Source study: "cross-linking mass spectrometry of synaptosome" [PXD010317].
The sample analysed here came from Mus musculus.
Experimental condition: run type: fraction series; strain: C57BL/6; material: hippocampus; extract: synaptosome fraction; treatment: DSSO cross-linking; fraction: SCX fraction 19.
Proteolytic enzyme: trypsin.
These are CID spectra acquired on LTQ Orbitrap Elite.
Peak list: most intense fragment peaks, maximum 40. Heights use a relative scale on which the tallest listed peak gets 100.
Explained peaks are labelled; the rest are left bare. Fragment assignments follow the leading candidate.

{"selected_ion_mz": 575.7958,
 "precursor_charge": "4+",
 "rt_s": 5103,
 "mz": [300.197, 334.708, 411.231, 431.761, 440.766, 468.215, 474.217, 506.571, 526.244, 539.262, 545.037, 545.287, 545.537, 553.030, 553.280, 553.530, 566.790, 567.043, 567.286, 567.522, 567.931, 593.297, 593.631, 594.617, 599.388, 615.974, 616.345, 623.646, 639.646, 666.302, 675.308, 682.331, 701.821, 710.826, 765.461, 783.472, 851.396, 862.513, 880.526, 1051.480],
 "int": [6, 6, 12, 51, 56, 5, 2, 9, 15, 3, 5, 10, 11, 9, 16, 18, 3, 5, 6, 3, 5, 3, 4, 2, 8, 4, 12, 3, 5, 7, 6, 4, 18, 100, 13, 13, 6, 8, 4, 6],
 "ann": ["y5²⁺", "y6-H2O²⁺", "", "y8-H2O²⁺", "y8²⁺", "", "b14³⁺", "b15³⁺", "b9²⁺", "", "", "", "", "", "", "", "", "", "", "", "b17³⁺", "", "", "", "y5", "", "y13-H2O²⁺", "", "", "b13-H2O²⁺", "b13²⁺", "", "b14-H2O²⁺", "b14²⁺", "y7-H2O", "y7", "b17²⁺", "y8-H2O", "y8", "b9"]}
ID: TLC(cam)SMHHLAPGGSAPPSPLLTR [60%] / anything else [40%]
Measured neutral mass: 2299.154 Da